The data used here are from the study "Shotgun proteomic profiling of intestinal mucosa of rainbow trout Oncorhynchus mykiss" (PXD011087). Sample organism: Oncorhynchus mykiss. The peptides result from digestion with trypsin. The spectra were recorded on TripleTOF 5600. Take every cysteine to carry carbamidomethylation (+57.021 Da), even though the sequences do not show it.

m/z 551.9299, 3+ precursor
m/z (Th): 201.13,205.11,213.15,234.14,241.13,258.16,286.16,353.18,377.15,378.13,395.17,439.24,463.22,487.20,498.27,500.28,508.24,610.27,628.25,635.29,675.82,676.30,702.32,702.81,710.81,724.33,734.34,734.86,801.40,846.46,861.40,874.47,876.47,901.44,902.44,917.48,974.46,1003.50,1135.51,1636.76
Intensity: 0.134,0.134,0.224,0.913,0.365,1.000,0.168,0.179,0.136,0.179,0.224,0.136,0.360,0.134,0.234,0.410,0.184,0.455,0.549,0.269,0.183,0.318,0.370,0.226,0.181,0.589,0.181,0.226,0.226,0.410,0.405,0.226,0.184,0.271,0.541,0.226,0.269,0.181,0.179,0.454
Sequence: WVQEHIHNFGGDSK (0.99)
PTMs: none; Precursor mass error: -1.0 ppm
Fragment annotation:
a2 258.16
y2 234.14
y7 724.33
y6 610.27
y8 861.40
b12-NH3(2+) 702.32
y5 463.22
y12-NH3(2+) 676.30
y9 974.46
y12-H2O(2+) 675.82
b12(2+) 710.81
y13(2+) 734.34
b2 286.16